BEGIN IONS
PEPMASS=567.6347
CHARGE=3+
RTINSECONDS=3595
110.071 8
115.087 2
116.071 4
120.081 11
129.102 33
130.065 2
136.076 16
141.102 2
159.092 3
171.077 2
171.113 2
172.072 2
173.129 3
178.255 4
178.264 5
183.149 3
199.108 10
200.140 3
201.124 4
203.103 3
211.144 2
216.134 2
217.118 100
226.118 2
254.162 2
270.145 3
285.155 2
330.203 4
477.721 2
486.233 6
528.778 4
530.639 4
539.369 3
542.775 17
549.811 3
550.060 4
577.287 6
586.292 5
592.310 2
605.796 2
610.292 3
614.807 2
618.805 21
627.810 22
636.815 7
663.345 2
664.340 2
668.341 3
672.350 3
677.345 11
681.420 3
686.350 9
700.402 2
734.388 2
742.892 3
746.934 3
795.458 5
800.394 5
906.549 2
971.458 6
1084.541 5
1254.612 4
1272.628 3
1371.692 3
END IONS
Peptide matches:
  KEHEYLGNLSTVLPT, confident
Modified residues: none | Formula: C76H121N19O25 | Precursor mass error: +2.4 ppm | Intensity explained: 63% | Bond coverage: 7 of 14 | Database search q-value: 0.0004 | Organism: Homo sapiens
Annotation:
217.118	y2
627.810	b11-H2O^2
542.775	b9^2
136.076	immonium Y
677.345	b12-H2O^2
199.108	y2-H2O
686.350	b12^2
110.071	immonium H
636.815	b11^2
971.458	b8
486.233	b8^2
577.287	b10-H2O^2
586.292	b10^2
1084.541	b9
800.394	b6
330.203	y3
1254.612	b11-H2O
201.124	internal-LS
173.129	internal-LS-CO
1272.628	b11
1371.692	b12
183.149	internal-LP-CO
742.892	b13^2
171.113	internal-LG
477.721	b8-NH3^2
172.072	internal-GN
285.155	internal-LGN
211.144	internal-LP

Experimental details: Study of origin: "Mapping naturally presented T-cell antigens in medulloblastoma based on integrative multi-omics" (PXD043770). Sampled organism(s): Homo sapiens. Conditions of this sample: material: brain tumor tissue; clinical group: medulloblastoma; extract: HLA class II immunoprecipitation (Tü39 and L243). The peptides were analyzed without enzymatic digestion. Precursors were fragmented using HCD; instrument: Orbitrap Fusion Lumos.